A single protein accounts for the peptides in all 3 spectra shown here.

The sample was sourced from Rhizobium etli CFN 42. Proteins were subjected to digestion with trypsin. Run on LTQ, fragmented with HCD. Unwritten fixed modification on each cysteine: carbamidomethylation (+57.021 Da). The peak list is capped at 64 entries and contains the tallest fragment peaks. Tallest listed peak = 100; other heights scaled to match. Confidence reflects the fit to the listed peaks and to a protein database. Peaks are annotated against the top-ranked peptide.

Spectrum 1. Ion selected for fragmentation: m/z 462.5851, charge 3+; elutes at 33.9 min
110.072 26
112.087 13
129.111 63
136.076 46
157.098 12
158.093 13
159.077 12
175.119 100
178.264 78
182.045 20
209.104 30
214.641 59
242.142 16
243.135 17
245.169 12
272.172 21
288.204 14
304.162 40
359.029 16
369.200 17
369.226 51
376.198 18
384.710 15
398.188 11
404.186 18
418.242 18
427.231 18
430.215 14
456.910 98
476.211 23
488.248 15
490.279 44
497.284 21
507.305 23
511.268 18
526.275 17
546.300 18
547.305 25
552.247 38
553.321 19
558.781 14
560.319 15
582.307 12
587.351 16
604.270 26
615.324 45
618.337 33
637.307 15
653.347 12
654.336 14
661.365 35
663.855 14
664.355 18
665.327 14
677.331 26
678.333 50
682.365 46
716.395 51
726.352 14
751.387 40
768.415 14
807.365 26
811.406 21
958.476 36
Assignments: 175.12 y1; 456.91 prec-NH3 3+; 214.64 y3 2+; 136.08 Y immonium; 615.32 y10 2+; 490.28 b4; 751.39 y6-NH3; 958.48 b8; 618.34 b5; 272.17 y2; 376.20 y6-NH3 2+; 526.28 y4-NH3; 384.71 y6 2+; 768.42 y6; 654.34 y5-NH3; 558.78 y9 2+; 158.09 y1-NH3; 112.09 R-NH3 immonium; 653.35 y5-H2O
Possible sequences:
1) RLGYQPQDRPR | 99%

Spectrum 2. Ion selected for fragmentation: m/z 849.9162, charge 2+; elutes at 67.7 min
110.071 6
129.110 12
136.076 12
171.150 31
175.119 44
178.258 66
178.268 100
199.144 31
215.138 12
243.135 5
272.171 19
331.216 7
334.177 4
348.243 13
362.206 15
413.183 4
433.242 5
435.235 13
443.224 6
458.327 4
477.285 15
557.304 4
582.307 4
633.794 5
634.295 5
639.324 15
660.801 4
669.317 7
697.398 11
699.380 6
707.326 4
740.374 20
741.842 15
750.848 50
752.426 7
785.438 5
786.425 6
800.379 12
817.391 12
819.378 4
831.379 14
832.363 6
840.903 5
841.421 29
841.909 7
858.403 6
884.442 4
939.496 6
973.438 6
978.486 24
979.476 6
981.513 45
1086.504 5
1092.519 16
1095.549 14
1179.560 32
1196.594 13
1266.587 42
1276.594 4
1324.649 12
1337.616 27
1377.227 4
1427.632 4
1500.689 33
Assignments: 750.85 y13 2+; 175.12 y1; 1266.59 y11; 1500.69 y13; 1179.56 y10; 171.15 a2; 199.14 b2; 841.42 y7; 1337.62 y12; 978.49 y8; 740.37 y6; 272.17 y2; 1092.52 y9; 362.21 b3; 639.32 y5; 741.84 y13-H2O 2+; 435.24 y3; 136.08 Y immonium; 800.38 y14 2+; 669.32 y12 2+; 110.07 H immonium; 858.40 b8; 840.90 prec-H2O 2+; 634.30 y11 2+ iso1; 433.24 b4; 633.79 y11 2+; 660.80 y12-NH3 2+; 582.31 y4; 334.18 int. VYA
Possible sequences:
1) VVYASSNHTTGFYPR | 99%

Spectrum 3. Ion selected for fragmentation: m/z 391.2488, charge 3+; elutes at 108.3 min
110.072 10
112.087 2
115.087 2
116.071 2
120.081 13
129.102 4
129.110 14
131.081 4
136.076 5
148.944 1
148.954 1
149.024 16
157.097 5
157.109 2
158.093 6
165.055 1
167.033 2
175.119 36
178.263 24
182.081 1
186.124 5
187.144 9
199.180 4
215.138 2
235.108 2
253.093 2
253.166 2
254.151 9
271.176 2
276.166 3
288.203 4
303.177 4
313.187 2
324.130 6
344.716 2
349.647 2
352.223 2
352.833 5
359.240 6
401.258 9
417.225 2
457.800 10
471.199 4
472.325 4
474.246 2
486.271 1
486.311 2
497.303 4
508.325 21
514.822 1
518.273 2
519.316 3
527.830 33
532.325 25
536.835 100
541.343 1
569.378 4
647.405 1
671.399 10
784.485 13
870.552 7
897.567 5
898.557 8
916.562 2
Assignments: 536.84 y9 2+; 175.12 y1; 527.83 y9-H2O 2+; 532.33 y4; 508.33 y8 2+; 784.49 y6-NH3; 120.08 F immonium; 457.80 y7 2+; 671.40 y5-NH3; 401.26 y6 2+; 187.14 int. TL-CO; 158.09 y1-NH3; 157.10 b2; 897.57 y7-NH3; 288.20 y2; 129.10 a2; 271.18 y2-NH3; 344.72 y5 2+; 112.09 R-NH3 immonium; 215.14 int. TL; 157.11 y1-H2O
Possible sequences:
1) VGTLLRPFLR | 99%

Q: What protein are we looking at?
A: Hypothetical conserved protein (RHE_PF00236, Q2JZ60).

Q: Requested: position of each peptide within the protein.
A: VGTLLRPFLR (13-22), VVYASSNHTTGFYPR (104-118), RLGYQPQDRPR (219-229).

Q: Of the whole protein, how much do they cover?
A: 36 out of 276 residues (13%).